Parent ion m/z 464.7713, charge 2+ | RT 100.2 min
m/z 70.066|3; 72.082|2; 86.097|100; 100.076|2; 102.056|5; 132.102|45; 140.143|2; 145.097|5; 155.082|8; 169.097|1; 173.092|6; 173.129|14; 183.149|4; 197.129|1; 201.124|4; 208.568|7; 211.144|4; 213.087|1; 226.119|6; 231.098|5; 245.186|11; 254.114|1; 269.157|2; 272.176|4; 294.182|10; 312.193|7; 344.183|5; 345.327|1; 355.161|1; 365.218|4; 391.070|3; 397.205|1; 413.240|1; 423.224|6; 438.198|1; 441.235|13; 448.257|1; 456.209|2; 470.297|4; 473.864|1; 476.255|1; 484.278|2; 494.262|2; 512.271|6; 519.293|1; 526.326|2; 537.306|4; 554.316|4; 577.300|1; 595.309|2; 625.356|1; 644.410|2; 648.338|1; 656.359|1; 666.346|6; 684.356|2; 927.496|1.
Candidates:
1. TIPEAATIL 99%
PTMs: none
Formula: C42H73N9O14
Theoretical neutral mass: 927.5277 Da
Precursor error: +0.4 ppm
Intensity explained: 73%
Cleavages seen: 5 of 8
Protein's organism: Homo sapiens
Measured neutral mass: 927.528 Da
Stretches of unproven order: T1-P3, A6-T7
Assigned peaks:
* 132.102 = y1
* 245.186 = y2
* 312.193 = b3
* 441.235 = b4
* 512.271 = b5
* 684.356 = b7
* 470.297 = y5-H2O
* 197.129 = b2-H2O
* 294.182 = b3-H2O
* 423.224 = b4-H2O
* 494.262 = b5-H2O
* 666.346 = b7-H2O
* 413.240 = a4
* 484.278 = a5
* 656.359 = a7
* 145.097 = AT-CO internal
* 155.082 = AT-H2O internal
* 173.092 = AT internal
* 183.149 = IP-CO internal
* 211.144 = IP internal
* 70.066 = Imm-P
* 86.097 = Imm-L/I
* 102.056 = Imm-E

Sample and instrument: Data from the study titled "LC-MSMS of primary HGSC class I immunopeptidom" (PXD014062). Sample species: Homo sapiens. The sample: material: ovarian tumor tissue; clinical group: high-grade serous ovarian carcinoma; extract: MHC class I immunoprecipitated peptides (W6/32). The samples were not digested with a protease. Spectra were acquired on Q Exactive HF.